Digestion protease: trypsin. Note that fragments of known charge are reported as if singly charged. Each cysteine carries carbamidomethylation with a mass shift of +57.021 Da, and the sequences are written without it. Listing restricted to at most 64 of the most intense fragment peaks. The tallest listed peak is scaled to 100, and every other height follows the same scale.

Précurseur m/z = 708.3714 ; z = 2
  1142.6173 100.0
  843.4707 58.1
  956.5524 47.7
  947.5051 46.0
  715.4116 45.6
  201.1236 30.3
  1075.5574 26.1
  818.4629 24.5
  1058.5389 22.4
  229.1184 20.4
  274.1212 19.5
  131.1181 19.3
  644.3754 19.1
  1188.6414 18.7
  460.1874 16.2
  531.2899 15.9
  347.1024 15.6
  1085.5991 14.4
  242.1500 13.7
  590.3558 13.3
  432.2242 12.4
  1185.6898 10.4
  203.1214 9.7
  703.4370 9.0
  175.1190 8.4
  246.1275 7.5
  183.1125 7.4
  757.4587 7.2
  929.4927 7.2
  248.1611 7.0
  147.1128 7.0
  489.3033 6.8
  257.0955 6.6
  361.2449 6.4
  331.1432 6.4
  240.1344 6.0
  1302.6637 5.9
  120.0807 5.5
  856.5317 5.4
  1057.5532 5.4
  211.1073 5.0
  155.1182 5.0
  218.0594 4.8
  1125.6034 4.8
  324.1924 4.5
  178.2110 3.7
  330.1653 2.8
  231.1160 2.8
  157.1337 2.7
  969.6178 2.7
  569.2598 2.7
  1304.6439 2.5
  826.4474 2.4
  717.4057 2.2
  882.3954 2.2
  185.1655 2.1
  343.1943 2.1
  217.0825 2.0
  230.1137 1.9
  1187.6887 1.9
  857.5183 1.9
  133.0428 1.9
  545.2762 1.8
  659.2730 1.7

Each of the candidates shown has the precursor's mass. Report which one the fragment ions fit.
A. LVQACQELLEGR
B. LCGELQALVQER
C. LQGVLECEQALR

B

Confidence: 99%
Fragment assignments:
133.0428	imm. C(cam)
175.1190	y1
218.0594	internal-CG
242.1500	internal-LQ
246.1275	a2
274.1212	b2
331.1432	b3
347.1024	internal-CGE
432.2242	y3
460.1874	b4
531.2899	y4
644.3754	y5
715.4116	y6
826.4474	y7-17
843.4707	y7
956.5524	y8
1085.5991	y9
1125.6034	y10-17
1142.6173	y10
1302.6637	y11